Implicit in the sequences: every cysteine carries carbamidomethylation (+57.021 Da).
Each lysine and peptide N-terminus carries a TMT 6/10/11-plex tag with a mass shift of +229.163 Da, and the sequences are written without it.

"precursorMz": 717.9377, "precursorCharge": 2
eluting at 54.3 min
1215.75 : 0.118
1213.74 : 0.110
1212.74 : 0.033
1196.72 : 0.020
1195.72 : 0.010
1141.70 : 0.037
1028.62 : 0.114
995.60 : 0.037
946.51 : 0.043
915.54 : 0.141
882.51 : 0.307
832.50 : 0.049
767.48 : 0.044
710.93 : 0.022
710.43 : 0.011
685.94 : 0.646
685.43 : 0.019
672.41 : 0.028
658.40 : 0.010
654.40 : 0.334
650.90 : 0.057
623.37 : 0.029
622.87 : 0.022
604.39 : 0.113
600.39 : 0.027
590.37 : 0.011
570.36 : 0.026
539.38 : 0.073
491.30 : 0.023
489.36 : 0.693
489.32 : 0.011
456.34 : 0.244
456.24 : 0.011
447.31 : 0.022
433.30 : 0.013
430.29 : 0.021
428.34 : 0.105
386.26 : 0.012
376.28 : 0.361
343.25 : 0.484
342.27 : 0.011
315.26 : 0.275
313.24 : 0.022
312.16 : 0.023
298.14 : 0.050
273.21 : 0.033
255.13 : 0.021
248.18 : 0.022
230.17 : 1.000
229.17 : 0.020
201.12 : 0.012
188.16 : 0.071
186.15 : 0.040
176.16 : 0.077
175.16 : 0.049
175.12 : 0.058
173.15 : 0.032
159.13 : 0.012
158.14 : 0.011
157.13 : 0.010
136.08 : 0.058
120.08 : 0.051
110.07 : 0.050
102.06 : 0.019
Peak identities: 230.17 is intact tag, 489.36 is y2, 685.94 is parent-CH4SO 2+, 343.25 is b1, 376.28 is y1, 654.40 is b4-CH4SO, 882.51 is b6-CH4SO, 315.26 is a1, 456.34 is b2, 915.54 is y6-CH4SO, 1028.62 is y7-CH4SO, 604.39 is y3, 428.34 is a2, 539.38 is b3-CH4SO, 832.50 is y5, 767.48 is b5-CH4SO, 946.51 is b6, 995.60 is b7-CH4SO
Best match: LLM(+15.99)DIDLK (firm)
Elemental formula: C59[13C]8H117N11[15N]2O18S; Calculated mass: 1433.8569 Da; Mass error: +2.7 ppm; Cleavages seen: 6 of 7; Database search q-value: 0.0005; From protein: Intermembrane lipid transfer protein VPS13C (Vps13c, Q8BX70); Position in protein: 1751-1758; Taxon: Mus musculus; Measured neutral mass: 1433.861 Da; Order taken from the database: D4-I5

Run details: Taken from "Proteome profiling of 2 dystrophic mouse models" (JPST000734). Source organism: Mus musculus. Conditions of this sample: strain: C57BL/6 background; material: tibialis anterior muscle; health: mixed: healthy and Duchenne muscular dystrophy models; time: 16 weeks of age; multiplexed genotypes: wild type, mdx, mdx52 (3 mice each); fraction: IEF fraction 34. The digesting enzyme was trypsin. MS2 spectra: HCD, acquired on Q Exactive.